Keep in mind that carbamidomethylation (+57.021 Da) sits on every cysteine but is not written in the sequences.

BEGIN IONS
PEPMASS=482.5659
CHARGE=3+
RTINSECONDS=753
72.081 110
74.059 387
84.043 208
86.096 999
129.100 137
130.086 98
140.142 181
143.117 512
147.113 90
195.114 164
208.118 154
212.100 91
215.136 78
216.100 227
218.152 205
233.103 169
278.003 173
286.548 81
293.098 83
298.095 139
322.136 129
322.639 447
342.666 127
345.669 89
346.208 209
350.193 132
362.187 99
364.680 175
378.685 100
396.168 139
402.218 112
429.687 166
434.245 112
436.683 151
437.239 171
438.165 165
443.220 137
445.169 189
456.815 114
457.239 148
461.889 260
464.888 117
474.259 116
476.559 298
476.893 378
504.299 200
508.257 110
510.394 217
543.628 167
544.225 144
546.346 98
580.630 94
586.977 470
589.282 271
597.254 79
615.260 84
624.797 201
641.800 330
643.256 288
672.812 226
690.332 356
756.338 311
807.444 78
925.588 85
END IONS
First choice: TPHCFLTDQGAAK [confident]
Modified residues: only the fixed ones
Theoretical neutral mass: 1444.6769 Da
Mass error: -0.7 ppm
Matched intensity: 42%
Backbone bonds with an ion: 8 of 12
Observed mass: 1444.676 Da
Peak identities:
m/z 74.059: y1(2+)
m/z 84.043: immonium Q-17
m/z 86.096: immonium L/I
m/z 129.100: y1-18
m/z 130.086: y1-17
m/z 147.113: y1
m/z 218.152: y2
m/z 322.136: b5(2+)
m/z 345.669: y7(2+)
m/z 346.208: y4
m/z 378.685: b6(2+)
m/z 402.218: y8(2+)
m/z 457.239: y5-17
m/z 474.259: y5
m/z 476.559: precursor-18(3+)
m/z 476.893: precursor-17(3+)
m/z 589.282: y6
m/z 615.260: a5
m/z 643.256: b5
m/z 672.812: y12(2+)
m/z 690.332: y7
m/z 756.338: b6

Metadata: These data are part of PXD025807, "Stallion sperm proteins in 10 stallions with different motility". The sample was taken from Equus caballus. Recorded for this sample: material: spermatozoa; method: reversed-phase UHPLC, positive ESI, Q-TOF, auto MS/MS, label-free. Protease used: trypsin. Peptide fragmentation: CID.